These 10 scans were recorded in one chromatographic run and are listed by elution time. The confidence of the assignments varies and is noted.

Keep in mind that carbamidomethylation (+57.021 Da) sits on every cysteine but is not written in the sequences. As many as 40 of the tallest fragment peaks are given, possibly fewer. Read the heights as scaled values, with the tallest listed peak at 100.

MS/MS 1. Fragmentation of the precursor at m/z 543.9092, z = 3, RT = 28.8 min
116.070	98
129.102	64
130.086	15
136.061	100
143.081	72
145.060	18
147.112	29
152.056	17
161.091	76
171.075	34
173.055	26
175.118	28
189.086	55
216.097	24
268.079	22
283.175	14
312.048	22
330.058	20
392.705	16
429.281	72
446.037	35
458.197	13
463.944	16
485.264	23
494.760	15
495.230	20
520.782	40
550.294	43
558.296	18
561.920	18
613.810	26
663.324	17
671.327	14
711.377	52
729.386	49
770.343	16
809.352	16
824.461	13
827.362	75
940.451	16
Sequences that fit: {"STGDSQNLGSSS[Phospho]PGKK": 0.75, "STGDSQNLGSS[Phospho]SPGKK": 0.15, "another sequence or form": 0.10}
Organism: Rattus norvegicus
Observed mass: 1628.706 Da
What each peak is, taking the likeliest candidate: 161.091 [a2], 827.362 [y8], 429.281 [y4], 129.102 [y1-H2O], 189.086 [b2], 729.386 [y8-H3PO4], 171.075 [b2-H2O], 147.112 [y1], 809.352 [y8-H2O], 940.451 [y9], 770.343 [y7], 130.086 [y1-NH3], 283.175 [internal-PGK]

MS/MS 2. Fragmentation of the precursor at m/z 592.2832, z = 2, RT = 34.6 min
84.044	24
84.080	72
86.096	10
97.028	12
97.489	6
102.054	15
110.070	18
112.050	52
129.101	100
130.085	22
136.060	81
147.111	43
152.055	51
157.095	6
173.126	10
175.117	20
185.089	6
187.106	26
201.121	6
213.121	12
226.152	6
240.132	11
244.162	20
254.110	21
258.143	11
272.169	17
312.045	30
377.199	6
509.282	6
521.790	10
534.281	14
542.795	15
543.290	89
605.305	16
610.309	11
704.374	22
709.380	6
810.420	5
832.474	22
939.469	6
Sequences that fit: {"SPS[Phospho]KVEVTEK": 0.65, "S[Phospho]PSKVEVTEK": 0.35}
Observed mass: 1182.552 Da
What each peak is, taking the likeliest candidate: 129.101 [y1-H2O], 543.290 [prec-H3PO4^2], 84.080 [K-NH3 immonium], 147.111 [y1], 84.044 [E-H2O immonium], 130.085 [y1-NH3], 704.374 [y6], 832.474 [y7], 254.110 [b3-H3PO4], 605.305 [y5], 102.054 [E immonium], 258.143 [y2-H2O], 610.309 [b6-H3PO4], 157.095 [a2], 939.469 [b9-H3PO4], 377.199 [y3], 185.089 [b2], 709.380 [b7-H3PO4], 810.420 [b8-H3PO4]

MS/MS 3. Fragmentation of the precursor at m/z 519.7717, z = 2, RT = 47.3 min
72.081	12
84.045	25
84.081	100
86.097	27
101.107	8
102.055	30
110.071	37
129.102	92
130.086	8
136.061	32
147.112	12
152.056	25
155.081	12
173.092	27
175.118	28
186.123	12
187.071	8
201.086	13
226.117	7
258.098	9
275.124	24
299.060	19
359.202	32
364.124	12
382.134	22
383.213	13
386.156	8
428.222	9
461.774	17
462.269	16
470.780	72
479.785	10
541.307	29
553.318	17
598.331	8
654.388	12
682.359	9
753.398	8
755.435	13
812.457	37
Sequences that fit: {"KGTIIS[Phospho]PSR": 0.98}
PTMs: phosphorylation on S6
Monoisotopic mass: 1037.5271 Da
Intensity explained: 42%
Observed mass: 1037.529 Da
Order not shown by the fragments: K1-G2, T3-S6, P7-S8
What each peak is: 84.081 [K-NH3 immonium], 470.780 [prec-H3PO4^2], 812.457 [y8-H3PO4], 359.202 [y3], 541.307 [y5-H3PO4], 175.118 [y1], 86.097 [L/I immonium], 755.435 [y7-H3PO4], 654.388 [y6-H3PO4], 186.123 [b2], 428.222 [y4-H3PO4], 101.107 [a1]

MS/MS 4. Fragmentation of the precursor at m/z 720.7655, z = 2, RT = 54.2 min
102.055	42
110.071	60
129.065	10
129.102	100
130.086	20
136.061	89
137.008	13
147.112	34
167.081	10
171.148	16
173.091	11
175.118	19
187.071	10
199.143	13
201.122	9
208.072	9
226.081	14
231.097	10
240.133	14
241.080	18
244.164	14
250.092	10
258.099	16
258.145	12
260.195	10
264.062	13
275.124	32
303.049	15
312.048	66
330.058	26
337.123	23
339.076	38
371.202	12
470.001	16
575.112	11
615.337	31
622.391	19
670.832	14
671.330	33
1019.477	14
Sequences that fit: {"S[Phospho]S[Phospho]SDTSTPEELK": 0.10, "S[Phospho]SSDTST[Phospho]PEELK": 0.10, "S[Phospho]SS[Phospho]DTSTPEELK": 0.10, "S[Phospho]SSDTS[Phospho]TPEELK": 0.05, "another sequence or form": 0.65}
Observed mass: 1439.516 Da
What each peak is, taking the likeliest candidate: 129.102 [y1-H2O], 102.055 [E immonium], 147.112 [y1], 615.337 [y5], 130.086 [y1-NH3], 1019.477 [y9], 260.195 [y2]

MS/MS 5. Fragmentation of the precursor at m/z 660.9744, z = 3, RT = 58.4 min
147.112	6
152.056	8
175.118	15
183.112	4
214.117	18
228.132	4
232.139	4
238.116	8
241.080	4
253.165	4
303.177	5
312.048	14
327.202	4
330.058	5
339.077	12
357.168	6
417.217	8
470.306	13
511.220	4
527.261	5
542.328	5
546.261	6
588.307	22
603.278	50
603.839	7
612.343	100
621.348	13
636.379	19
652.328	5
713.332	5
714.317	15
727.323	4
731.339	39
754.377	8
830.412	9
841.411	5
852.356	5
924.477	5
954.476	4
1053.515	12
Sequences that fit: {"VNLKSPS[Phospho]SEEVQGENAGR": 0.45, "VNLKSPSS[Phospho]EEVQGENAGR": 0.40, "VNLKS[Phospho]PSSEEVQGENAGR": 0.10}
Organism: Rattus norvegicus
Observed mass: 1979.901 Da
What each peak is, taking the likeliest candidate: 603.278 [y6], 731.339 [y7], 214.117 [b2], 714.317 [y7-NH3], 175.118 [y1], 1053.515 [b10-H3PO4], 830.412 [y8], 417.217 [y4], 357.168 [y7-H2O^2], 546.261 [y5], 527.261 [b10-H3PO4^2], 542.328 [b5], 924.477 [b9-H3PO4], 303.177 [y3], 713.332 [y7-H2O], 228.132 [internal-NL], 232.139 [y2], 327.202 [b3]

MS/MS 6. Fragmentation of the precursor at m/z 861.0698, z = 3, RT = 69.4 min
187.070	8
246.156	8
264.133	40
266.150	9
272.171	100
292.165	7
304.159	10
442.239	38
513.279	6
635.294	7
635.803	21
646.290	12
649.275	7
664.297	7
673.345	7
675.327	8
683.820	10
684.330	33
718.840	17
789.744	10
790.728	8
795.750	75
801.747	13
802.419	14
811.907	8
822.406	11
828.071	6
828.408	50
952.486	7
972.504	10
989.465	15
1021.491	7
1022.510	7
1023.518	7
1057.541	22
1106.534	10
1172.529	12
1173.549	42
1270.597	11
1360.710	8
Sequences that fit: {"ARVDHGAEIITQS[Phospho]PSRSSVAS[Phospho]PR": 0.40, "ARVDHGAEIIT[Phospho]QSPSRSSVAS[Phospho]PR": 0.05, "another sequence or form": 0.55}
Observed mass: 2580.188 Da
What each peak is, taking the likeliest candidate: 272.171 [y2], 828.408 [prec-H3PO4^3], 442.239 [b4], 1106.534 [b21-H3PO4^2], 1360.710 [b13-H3PO4], 1021.491 [y19-H3PO4^2], 513.279 [y10-H3PO4^2]

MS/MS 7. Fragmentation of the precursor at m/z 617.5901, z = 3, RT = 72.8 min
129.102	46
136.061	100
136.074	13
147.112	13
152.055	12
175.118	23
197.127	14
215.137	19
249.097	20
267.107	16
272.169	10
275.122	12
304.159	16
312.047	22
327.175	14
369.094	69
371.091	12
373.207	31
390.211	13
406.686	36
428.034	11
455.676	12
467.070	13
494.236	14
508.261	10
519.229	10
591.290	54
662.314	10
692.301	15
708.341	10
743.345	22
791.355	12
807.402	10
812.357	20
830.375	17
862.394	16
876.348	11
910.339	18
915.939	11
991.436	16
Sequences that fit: {"EHKPFSVSS[Phospho]T[Phospho]PTMSR": 0.25, "EHKPFSVS[Phospho]ST[Phospho]PTMSR": 0.25, "EHKPFSVS[Phospho]S[Phospho]TPTMSR": 0.15, "EHKPFS[Phospho]VSST[Phospho]PTMSR": 0.10, "another sequence or form": 0.25}
Observed mass: 1849.748 Da
What each peak is, taking the likeliest candidate: 591.290 [y5], 175.118 [y1], 249.097 [b2-H2O], 812.357 [y14-H3PO4^2], 267.107 [b2], 494.236 [y4], 807.402 [b7-H2O], 708.341 [b6-H2O]

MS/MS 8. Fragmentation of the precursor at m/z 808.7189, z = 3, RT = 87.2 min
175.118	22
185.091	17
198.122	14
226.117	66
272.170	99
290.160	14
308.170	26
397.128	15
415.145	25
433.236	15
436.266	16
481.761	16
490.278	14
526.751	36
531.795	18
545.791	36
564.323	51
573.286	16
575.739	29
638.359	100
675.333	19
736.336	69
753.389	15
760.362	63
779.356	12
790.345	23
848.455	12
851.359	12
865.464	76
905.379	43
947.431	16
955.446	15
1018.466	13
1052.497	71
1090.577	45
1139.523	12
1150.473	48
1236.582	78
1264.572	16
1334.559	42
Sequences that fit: {"GLHKQPGFPQPSPSDDPSLS[Phospho]PR": 0.90, "GLHKQPGFPQPSPSDDPS[Phospho]LSPR": 0.10}
PTMs: phosphorylation on S20
Monoisotopic mass: 2423.1271 Da
Intensity explained: 79%
Organism: Rattus norvegicus
Observed mass: 2423.135 Da
Order not shown by the fragments: G1-H3, P6-F8, P11-S12, P13-D15, P17-S20
What each peak is, taking the likeliest candidate: 638.359 [y6-H3PO4], 272.170 [y2], 1236.582 [y12-H3PO4], 865.464 [b8], 1052.497 [y10-H3PO4], 736.336 [y6], 226.117 [internal-QP], 564.323 [b5], 1150.473 [y10], 1090.577 [b10], 1334.559 [y12], 545.791 [b10^2], 526.751 [y10-H3PO4^2], 575.739 [y10^2], 308.170 [b3], 415.145 [internal-PSDD], 175.118 [y1], 185.091 [internal-PS], 436.266 [b4], 481.761 [b9^2], 753.389 [y7-H3PO4], 955.446 [y9-H3PO4], 433.236 [b8^2], 290.160 [b3-H2O], 198.122 [internal-QP-CO], 851.359 [y7], 1139.523 [y11-H3PO4]

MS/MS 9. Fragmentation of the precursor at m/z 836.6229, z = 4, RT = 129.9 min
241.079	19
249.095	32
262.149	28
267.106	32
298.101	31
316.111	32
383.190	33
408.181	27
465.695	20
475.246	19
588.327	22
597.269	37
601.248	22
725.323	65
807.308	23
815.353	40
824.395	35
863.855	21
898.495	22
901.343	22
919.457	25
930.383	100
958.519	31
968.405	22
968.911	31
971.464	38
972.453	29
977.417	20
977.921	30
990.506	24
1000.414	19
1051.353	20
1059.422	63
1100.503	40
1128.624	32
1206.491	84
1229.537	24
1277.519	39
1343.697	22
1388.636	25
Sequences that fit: {"EHSS[Phospho]PSNSGTQHVQGIINLAFEDGTEHESR": 0.40, "EHS[Phospho]SPSNSGTQHVQGIINLAFEDGTEHESR": 0.15, "EHSSPS[Phospho]NSGTQHVQGIINLAFEDGTEHESR": 0.15, "EHSSPSNS[Phospho]GTQHVQGIINLAFEDGTEHESR": 0.15, "another sequence or form": 0.15}
Observed mass: 3342.462 Da
What each peak is, taking the likeliest candidate: 930.383 [y8], 1206.491 [y10], 1059.422 [y9], 815.353 [y7], 1277.519 [y11], 249.095 [b2-H2O], 267.106 [b2], 968.911 [b18-NH3^2], 977.921 [b18^2 isotope], 262.149 [y2], 408.181 [y7^2], 807.308 [b15^2], 968.405 [b18-H2O^2], 863.855 [b16^2], 977.417 [b18^2], 465.695 [y8^2]

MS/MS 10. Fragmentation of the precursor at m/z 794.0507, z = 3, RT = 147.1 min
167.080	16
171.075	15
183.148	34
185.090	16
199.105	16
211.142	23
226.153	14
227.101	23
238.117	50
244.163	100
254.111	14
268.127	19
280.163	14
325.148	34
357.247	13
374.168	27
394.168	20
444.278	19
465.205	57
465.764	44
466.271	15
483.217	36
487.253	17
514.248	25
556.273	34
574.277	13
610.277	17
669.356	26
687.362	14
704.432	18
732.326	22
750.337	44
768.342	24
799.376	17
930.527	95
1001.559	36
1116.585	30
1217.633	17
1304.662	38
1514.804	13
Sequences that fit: {"S[Phospho]APSSAPSTPLSTDAPEFLSIPK": 0.50, "SAPSSAPST[Phospho]PLSTDAPEFLSIPK": 0.15, "SAPS[Phospho]SAPSTPLSTDAPEFLSIPK": 0.10, "SAPSS[Phospho]APSTPLSTDAPEFLSIPK": 0.10}
Observed mass: 2379.130 Da
What each peak is, taking the likeliest candidate: 244.163 [y2], 930.527 [y8], 238.117 [b3-H3PO4], 465.764 [y8^2], 1304.662 [y12], 483.217 [b6-H3PO4], 1001.559 [y9], 183.148 [internal-PL-CO], 325.148 [b4-H3PO4], 1116.585 [y10], 374.168 [internal-PEF], 514.248 [internal-PLSTD], 768.342 [b9-H3PO4], 211.142 [internal-PL], 227.101 [internal-PE], 444.278 [y4], 704.432 [y6], 487.253 [internal-PEFL], 1217.633 [y11], 167.080 [internal-PS-H2O], 199.105 [internal-TP], 185.090 [internal-PS], 226.153 [y2-H2O], 687.362 [internal-PEFLSI], 357.247 [y3], 1514.804 [y14]

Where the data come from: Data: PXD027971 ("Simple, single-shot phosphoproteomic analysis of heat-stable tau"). The study covers Macaca mulatta and Rattus norvegicus. Heat-stable (boiled, high salt, beta-mercaptoethanol) brain lysate; DTT or TCEP reduction, iodoacetamide alkylation, trypsin digestion, C18 desalting; total or TiO2-enriched phosphopeptides; nanoAcquity C18 140 min gradient, Q Exactive Plus, top-20 DDA HCD. Protein cleavage by trypsin.